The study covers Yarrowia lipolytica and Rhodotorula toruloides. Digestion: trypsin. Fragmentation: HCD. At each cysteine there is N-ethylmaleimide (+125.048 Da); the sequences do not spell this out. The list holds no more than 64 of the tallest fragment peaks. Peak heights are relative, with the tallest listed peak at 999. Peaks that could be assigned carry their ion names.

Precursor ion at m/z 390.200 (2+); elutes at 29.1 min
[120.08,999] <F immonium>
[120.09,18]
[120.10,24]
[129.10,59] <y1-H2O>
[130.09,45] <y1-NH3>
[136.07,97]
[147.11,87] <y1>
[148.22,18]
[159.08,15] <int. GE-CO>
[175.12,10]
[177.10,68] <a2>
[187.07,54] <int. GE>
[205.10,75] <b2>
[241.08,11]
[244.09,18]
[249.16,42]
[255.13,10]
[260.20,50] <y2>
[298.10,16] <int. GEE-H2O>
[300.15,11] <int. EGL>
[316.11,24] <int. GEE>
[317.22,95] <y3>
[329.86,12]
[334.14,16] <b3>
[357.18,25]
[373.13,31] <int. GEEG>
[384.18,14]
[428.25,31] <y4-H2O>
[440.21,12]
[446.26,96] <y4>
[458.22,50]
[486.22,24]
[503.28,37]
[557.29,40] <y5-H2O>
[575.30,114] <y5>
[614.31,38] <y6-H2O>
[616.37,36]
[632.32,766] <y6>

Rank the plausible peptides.
FGEEGLK
P(correct): 99%

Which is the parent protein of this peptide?
Chaperone regulator (Rt10032_c08g3650, A0A511KGY5, Rhodotorula toruloides), residues 86 to 92 (not unique: other genes encoding it, 6).

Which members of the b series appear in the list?
b2 and b3.